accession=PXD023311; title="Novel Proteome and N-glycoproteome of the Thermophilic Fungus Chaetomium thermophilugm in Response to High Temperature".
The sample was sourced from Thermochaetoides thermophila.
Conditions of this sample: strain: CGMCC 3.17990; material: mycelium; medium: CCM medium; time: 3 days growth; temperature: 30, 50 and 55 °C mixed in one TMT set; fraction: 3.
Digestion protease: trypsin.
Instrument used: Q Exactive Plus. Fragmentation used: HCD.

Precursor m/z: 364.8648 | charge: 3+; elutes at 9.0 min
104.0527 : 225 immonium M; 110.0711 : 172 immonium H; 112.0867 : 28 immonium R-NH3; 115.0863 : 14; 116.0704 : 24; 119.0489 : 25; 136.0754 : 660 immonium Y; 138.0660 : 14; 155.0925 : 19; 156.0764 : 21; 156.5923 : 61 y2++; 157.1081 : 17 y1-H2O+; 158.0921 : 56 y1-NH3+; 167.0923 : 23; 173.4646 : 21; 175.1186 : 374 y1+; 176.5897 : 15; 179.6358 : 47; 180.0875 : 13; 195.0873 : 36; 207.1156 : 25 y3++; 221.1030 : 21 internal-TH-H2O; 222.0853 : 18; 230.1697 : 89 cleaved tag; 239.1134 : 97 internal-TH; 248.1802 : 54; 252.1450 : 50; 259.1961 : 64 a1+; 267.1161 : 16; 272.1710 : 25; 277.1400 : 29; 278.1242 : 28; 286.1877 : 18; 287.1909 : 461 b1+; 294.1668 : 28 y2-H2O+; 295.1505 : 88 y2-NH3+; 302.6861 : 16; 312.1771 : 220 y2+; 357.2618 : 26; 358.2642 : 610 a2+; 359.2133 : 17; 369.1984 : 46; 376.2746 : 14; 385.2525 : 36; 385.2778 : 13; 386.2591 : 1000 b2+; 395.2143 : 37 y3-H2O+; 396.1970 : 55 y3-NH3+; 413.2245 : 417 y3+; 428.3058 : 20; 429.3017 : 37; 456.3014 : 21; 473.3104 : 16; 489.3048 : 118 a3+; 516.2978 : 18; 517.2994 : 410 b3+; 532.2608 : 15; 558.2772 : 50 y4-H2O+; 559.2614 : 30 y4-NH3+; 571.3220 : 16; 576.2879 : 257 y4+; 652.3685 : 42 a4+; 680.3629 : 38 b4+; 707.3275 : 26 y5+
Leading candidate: (+229.16)-GVMYTHR 99%
Modified residues: a TMT 6/10/11-plex tag on the N-terminus
Formula: C45[13C]4H78N13[15N]O12S
Precursor error: -2.1 ppm
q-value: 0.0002
Protein: Uncharacterized protein (CTHT_0070380, G0SHK7)
Species: Chaetomium thermophilum
Measured neutral mass: 1091.573 Da
Residues whose order the peaks leave open: none